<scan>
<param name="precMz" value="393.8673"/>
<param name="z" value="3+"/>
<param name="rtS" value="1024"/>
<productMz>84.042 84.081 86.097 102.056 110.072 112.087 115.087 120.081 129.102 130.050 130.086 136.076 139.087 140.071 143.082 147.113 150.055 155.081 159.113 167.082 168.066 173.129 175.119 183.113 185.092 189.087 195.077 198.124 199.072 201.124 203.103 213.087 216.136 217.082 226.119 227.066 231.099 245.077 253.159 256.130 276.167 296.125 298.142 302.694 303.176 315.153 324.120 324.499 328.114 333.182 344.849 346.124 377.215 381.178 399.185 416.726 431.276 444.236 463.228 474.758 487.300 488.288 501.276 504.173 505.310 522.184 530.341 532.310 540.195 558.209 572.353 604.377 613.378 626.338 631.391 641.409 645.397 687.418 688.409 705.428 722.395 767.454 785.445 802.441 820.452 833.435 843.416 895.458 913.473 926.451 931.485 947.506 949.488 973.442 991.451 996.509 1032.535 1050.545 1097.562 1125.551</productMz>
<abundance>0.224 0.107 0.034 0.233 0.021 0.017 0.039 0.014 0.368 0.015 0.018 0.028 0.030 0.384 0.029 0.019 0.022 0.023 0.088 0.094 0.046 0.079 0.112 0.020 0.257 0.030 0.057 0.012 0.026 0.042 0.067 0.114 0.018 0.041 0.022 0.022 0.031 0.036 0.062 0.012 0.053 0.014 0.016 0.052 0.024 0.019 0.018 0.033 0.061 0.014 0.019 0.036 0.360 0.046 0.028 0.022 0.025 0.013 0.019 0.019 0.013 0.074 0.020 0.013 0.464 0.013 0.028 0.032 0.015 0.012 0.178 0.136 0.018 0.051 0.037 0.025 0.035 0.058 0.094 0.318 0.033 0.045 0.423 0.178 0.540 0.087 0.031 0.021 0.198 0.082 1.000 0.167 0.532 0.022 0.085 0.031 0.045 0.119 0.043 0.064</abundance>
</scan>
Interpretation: ETEDTVKTTR (99%)
Mods: none
Molecular formula: C47H82N14O21
Precursor mass error: +1.8 ppm
Explained intensity: 55%
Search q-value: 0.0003
Protein match: Dedicator of cytokinesis protein 10 (DOCK10, Q96BY6)
Residues: 343-352
Observed mass: 1178.580 Da
Order taken from the database: none
Assigned peaks: 84.081: imm(K-NH3); 102.056: a1; 112.087: imm(R-NH3); 173.129: int TV-CO; 175.119: y1; 183.113: int TV-H2O; 189.087: int DT-CO; 199.072: int DT-H2O; 201.124: int TV; 203.103: a2; 213.087: b2-H2O; 217.082: int DT; 227.066: int ED-H2O; 231.099: b2; 245.077: int ED; 253.159: y4 2+; 276.167: y2; 302.694: y5 2+; 328.114: int TED-H2O; 346.124: int TED; 377.215: y3; 487.300: y4-H2O; 488.288: y4-NH3; 505.310: y4; 558.209: b5-H2O; 604.377: y5; 687.418: y6-H2O; 705.428: y6; 802.441: y7-H2O; 820.452: y7; 931.485: y8-H2O; 949.488: y8; 1032.535: y9-H2O; 1050.545: y9

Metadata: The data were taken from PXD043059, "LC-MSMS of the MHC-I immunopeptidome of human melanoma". Origin (species): Homo sapiens. Protease treatment was omitted before the peptides were measured. These spectra were measured on orbitrap.